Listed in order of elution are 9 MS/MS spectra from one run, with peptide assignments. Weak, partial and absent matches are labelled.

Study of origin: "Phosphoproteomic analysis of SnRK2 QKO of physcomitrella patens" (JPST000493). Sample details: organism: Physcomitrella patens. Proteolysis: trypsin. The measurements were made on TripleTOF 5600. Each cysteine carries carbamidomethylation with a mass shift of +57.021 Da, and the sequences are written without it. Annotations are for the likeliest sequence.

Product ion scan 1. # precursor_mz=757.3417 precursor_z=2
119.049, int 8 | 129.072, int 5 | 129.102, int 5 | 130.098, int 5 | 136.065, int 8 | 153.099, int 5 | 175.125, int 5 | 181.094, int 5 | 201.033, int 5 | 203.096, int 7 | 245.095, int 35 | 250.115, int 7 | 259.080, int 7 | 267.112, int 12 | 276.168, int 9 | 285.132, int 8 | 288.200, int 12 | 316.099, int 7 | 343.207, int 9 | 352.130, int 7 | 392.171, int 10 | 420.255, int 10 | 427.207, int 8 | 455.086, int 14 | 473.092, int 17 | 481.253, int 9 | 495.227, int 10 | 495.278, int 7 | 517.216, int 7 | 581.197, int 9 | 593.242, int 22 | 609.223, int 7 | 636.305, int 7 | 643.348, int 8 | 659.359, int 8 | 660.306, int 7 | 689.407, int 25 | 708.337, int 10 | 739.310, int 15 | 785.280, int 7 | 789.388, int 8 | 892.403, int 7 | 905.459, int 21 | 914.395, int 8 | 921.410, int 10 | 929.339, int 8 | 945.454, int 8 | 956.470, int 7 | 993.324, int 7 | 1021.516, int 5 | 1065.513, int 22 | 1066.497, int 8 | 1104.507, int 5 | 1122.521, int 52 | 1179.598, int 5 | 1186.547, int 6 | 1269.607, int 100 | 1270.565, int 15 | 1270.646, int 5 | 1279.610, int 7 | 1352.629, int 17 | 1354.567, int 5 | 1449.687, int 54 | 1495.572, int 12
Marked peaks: 1269.61 is y11 | 1122.52 is y10 | 245.10 is b2 | 689.41 is y6 | 1065.51 is y9 | 905.46 is y8 | 288.20 is y2 | 392.17 is b3 | 609.22 is b5 | 1104.51 is y10-H2O
Candidate: PM[Oxidation]FGCTDSSQVLR
Probability: 98%
Other contenders: none
PTMs: oxidation on M2 | Calculated mass: 1512.6701 Da | Order not fixed by the main ion series: P1-M2, T6-D7, S8-V11, L12-R13

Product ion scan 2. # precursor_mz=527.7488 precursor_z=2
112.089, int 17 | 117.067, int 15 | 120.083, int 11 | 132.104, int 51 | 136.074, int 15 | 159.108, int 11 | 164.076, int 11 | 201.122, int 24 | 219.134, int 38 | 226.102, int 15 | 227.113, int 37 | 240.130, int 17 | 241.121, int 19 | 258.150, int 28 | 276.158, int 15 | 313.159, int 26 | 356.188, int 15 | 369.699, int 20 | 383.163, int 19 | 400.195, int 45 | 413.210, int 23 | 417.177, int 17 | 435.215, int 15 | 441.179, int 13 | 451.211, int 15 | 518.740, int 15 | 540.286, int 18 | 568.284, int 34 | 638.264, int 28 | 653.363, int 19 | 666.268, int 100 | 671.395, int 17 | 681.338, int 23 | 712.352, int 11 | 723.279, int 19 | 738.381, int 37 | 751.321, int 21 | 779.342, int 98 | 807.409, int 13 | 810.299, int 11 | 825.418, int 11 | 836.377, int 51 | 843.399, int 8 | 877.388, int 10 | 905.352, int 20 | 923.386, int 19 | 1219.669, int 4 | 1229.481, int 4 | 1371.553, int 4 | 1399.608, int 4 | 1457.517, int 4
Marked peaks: 666.27 is b6 | 779.34 is b7 | 132.10 is y1 | 836.38 is b8 | 400.20 is b4-H3PO4 | 219.13 is y2 | 227.11 is b2-NH3 | 738.38 is b8-H3PO4 | 568.28 is b6-H3PO4 | 258.15 is y3-H2O | 313.16 is b3-H2O | 201.12 is y2-H2O | 413.21 is b9-H3PO4++ | 369.70 is b8-H3PO4++ | 923.39 is b9 | 112.09 is Imm-R-NH3 | 276.16 is y3 | 518.74 is p-H2O++ | 825.42 is b9-H3PO4
Candidate: SRSS[Phospho]PALGSL
Probability: 50%
Other contenders: SRS[Phospho]SPALGSL (30%); S[Phospho]RSSPALGSL (15%)
Same sequence; the site is what is uncertain.

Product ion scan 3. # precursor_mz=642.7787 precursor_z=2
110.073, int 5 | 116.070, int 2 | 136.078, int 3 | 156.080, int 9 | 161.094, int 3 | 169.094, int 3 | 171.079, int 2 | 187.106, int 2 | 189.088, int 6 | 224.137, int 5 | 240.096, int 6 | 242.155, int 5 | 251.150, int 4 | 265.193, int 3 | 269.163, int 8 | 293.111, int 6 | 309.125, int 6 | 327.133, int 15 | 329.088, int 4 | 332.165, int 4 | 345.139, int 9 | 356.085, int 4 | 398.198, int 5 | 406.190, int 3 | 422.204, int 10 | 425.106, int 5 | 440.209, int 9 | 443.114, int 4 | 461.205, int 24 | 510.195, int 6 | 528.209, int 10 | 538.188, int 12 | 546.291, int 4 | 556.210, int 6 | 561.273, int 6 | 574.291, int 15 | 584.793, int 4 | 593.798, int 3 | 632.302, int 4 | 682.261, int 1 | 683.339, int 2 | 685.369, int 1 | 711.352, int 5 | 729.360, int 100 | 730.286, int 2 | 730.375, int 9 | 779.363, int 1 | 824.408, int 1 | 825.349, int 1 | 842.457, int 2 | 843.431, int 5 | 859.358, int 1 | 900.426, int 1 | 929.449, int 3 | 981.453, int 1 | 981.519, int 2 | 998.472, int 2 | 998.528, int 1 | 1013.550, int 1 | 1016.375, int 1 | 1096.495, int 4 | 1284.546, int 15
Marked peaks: 729.36 is y6 | 461.21 is internal-PAYE | 574.29 is internal-PAYEL | 538.19 is b5-H2O | 528.21 is a5 | 156.08 is y1 | 345.14 is b4-H3PO4 | 269.16 is y2 | 556.21 is b5 | 561.27 is y4 | 189.09 is b2 | 425.11 is b4-H2O | 711.35 is y6-H2O | 110.07 is Imm-H | 398.20 is y3 | 1096.50 is y9 | 632.30 is y5 | 356.09 is b3 | 443.11 is b4 | 251.15 is y2-H2O | 136.08 is Imm-Y | 593.80 is p-H3PO4++ | 161.09 is a2 | 171.08 is b2-H2O | 842.46 is y7
Candidate: STS[Phospho]SIPAYELH
Probability: 85%
Other contenders: STSS[Phospho]IPAYELH (10%)
Same sequence; the site is what is uncertain.
PTMs: phosphorylation on S3 | Calculated mass: 1283.5435 Da | Order not fixed by the main ion series: S1-T2

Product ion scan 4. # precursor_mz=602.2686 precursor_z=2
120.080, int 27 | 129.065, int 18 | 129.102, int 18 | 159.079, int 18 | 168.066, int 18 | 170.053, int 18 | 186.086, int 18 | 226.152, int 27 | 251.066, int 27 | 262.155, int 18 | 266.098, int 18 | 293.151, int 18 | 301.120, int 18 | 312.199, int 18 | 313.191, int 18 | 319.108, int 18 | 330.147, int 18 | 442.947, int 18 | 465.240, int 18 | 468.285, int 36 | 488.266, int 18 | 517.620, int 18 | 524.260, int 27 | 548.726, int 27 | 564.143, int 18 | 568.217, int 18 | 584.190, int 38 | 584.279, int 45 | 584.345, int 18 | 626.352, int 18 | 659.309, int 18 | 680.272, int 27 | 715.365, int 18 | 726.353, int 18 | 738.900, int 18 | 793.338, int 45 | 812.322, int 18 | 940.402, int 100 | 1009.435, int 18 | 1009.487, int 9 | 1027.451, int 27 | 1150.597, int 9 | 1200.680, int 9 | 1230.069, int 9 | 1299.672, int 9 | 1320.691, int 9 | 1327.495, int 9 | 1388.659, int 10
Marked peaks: 940.40 is b8 | 793.34 is b7 | 120.08 is Imm-F | 226.15 is b2 | 524.26 is y5 | 548.73 is b10-H2O++ | 1027.45 is b9 | 465.24 is b9-H3PO4++ | 1009.44 is b9-H2O
Candidate: KPS[Phospho]TGELFSSA
Probability: 55%
Other contenders: KPST[Phospho]GELFSSA (40%)
Same sequence; the site is what is uncertain.

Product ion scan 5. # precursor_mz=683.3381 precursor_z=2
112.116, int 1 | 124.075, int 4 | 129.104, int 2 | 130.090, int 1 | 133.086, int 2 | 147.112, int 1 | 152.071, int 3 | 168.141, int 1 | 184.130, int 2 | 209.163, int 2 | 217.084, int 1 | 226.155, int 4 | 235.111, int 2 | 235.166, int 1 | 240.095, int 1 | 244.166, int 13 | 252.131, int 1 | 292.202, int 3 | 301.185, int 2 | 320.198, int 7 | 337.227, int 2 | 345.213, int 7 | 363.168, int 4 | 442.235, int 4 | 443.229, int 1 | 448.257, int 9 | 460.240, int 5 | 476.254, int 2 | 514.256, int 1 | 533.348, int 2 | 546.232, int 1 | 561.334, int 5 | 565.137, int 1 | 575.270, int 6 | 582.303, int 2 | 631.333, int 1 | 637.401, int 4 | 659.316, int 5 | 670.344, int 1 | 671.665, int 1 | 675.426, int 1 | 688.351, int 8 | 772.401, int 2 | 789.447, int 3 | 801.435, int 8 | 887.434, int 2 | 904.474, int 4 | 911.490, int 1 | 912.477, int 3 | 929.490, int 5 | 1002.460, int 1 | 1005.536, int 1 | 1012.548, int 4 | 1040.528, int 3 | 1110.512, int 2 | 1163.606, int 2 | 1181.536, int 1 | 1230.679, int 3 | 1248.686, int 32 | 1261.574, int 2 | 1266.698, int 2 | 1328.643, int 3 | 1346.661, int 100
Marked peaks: 244.17 is y2 | 448.26 is y4 | 226.16 is y2-H2O | 301.19 is y3 | 129.10 is y1-H2O | 147.11 is y1 | 675.43 is y6
Candidate: VFT[Phospho]FDKVFGPK at M+1
Probability: 70%
Other contenders: none

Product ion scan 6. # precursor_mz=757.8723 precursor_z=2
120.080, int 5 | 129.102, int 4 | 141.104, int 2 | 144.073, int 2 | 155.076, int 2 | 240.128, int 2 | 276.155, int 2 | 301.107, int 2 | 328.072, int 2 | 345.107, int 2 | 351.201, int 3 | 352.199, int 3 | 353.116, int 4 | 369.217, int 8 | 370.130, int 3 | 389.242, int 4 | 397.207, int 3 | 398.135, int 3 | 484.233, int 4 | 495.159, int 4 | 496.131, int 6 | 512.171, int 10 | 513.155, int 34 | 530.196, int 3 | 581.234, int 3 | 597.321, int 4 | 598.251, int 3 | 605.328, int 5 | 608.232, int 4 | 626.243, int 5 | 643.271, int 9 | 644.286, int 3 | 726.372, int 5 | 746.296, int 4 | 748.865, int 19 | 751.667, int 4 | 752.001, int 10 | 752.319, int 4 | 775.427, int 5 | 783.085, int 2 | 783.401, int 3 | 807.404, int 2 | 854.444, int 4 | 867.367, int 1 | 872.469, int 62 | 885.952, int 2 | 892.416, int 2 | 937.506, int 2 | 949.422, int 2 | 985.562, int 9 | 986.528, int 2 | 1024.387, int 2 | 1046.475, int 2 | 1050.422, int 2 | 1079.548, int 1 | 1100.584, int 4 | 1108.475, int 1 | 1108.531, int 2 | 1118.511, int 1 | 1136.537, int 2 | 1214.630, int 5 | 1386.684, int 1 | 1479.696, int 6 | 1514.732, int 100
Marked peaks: 1514.73 is p | 872.47 is y8 | 513.16 is b5-NH3 | 748.87 is p-H2O++ | 512.17 is b5-H2O | 643.27 is b6 | 985.56 is y9 | 369.22 is internal-PGLT | 1214.63 is y11 | 775.43 is y7 | 626.24 is b6-NH3 | 129.10 is y1-H2O | 389.24 is y3 | 1100.58 is y10 | 398.14 is b4-NH3 | 345.11 is internal-DND | 276.16 is y2 | 892.42 is b9-H2O | 1386.68 is y13
Candidate: QGDNDLPGLTDIEK
Probability: 99%
Other contenders: none
PTMs: none | Calculated mass: 1513.7260 Da | Order not fixed by the main ion series: G2-D3, G8-D11, E13-K14

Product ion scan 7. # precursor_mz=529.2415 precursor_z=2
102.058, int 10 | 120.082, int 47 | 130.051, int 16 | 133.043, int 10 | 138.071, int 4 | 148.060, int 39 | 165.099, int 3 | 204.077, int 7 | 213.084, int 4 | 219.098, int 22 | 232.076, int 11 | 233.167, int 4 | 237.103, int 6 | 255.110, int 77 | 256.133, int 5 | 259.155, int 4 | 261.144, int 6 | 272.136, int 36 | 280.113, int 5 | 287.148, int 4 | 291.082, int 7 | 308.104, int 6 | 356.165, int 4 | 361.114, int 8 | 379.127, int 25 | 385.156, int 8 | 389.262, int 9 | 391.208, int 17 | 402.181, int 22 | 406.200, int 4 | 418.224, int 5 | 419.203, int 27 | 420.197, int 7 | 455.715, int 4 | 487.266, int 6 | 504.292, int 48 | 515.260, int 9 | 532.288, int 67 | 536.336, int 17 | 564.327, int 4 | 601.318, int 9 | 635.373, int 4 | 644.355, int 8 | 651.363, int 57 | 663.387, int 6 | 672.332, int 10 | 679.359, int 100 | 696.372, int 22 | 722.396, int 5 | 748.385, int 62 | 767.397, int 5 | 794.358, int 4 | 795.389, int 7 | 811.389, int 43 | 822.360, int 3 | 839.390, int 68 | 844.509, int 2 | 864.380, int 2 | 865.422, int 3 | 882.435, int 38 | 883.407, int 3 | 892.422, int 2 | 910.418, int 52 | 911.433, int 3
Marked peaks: 679.36 is b5 | 255.11 is b2-NH3 | 839.39 is b6 | 532.29 is b4 | 651.36 is a5 | 910.42 is b7 | 504.29 is a4 | 120.08 is Imm-F | 811.39 is a6 | 148.06 is y1 | 272.14 is b2 | 419.20 is b3 | 379.13 is y3 | 219.10 is y2 | 402.18 is b3-NH3 | 391.21 is a3 | 130.05 is y1-H2O | 232.08 is internal-CA | 133.04 is Imm-C(cam) | 515.26 is b4-NH3 | 361.11 is y3-H2O | 420.20 is b6++ | 308.10 is internal-FC | 280.11 is internal-FC-CO | 455.72 is b7++ | 564.33 is internal-RFLF | 822.36 is b6-NH3 | 892.42 is b7-H2O
Candidate: DRFLFCAE
Probability: 99%
Other contenders: none
PTMs: only the fixed ones | Calculated mass: 1056.4699 Da | Order not fixed by the main ion series: D1-R2

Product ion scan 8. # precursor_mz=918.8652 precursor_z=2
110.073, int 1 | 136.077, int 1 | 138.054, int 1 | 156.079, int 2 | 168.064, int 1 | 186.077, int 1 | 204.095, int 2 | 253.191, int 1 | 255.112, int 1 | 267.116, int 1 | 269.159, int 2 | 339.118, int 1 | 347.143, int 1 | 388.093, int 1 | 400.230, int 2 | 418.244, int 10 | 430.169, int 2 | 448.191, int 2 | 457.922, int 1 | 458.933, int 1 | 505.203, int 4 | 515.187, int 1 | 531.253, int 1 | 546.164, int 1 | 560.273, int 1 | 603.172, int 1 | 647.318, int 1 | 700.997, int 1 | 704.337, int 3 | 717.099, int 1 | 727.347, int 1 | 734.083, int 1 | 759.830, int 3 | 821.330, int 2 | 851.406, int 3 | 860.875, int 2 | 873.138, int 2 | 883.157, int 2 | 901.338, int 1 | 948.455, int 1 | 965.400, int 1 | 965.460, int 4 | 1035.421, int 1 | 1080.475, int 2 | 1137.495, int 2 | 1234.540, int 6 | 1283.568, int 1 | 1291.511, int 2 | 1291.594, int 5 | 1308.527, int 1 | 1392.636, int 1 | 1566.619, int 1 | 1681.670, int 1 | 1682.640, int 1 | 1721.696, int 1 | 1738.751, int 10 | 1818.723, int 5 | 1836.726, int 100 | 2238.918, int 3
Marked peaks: 1836.73 is p | 1234.54 is y11 | 1291.59 is y12 | 965.46 is y8 | 505.20 is b6-H3PO4 | 704.34 is y6 | 851.41 is y7 | 759.83 is y15-H3PO4++ | 269.16 is y2 | 156.08 is y1 | 448.19 is b5-H3PO4 | 1080.48 is y9 | 1137.50 is y10 | 647.32 is y5 | 560.27 is y4 | 136.08 is Imm-Y | 388.09 is b3 | 1035.42 is b11-H3PO4 | 110.07 is Imm-H | 546.16 is b5 | 603.17 is b6 | 1392.64 is y13 | 1681.67 is b16
Candidate: YGS[Phospho]GTGPGDNFGSQYLH
Probability: 98%
Other contenders: none
PTMs: phosphorylation on S3 | Calculated mass: 1835.7152 Da | Order not fixed by the main ion series: Y1-S3, Q14-Y15

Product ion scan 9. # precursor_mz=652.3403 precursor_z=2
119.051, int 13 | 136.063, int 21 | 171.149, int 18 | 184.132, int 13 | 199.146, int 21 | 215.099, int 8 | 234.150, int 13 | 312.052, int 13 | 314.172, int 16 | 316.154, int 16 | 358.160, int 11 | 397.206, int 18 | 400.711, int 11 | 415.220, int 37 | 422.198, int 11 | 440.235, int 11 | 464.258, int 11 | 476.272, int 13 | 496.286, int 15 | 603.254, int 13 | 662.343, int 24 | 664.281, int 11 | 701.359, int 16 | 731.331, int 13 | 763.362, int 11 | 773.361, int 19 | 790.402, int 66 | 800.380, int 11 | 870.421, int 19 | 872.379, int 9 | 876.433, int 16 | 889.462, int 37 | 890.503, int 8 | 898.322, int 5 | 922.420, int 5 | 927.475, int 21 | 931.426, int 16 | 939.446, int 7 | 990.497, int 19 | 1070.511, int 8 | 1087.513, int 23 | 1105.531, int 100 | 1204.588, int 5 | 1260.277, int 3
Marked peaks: 1105.53 is y10 | 790.40 is y7 | 889.46 is y8 | 415.22 is b4 | 662.34 is y6 | 1087.51 is y10-H2O | 199.15 is b2 | 773.36 is y7-NH3 | 990.50 is y9 | 397.21 is b4-H2O | 171.15 is a2 | 314.17 is b3 | 316.15 is internal-VDT | 496.29 is b5-H2O | 476.27 is y4 | 358.16 is internal-DEL | 939.45 is b9-H2O | 1204.59 is y11
Candidate: VVDTVQADELSK
Probability: 99%
Other contenders: none
PTMs: none | Calculated mass: 1302.6667 Da | Order not fixed by the main ion series: A7-D8, E9-K12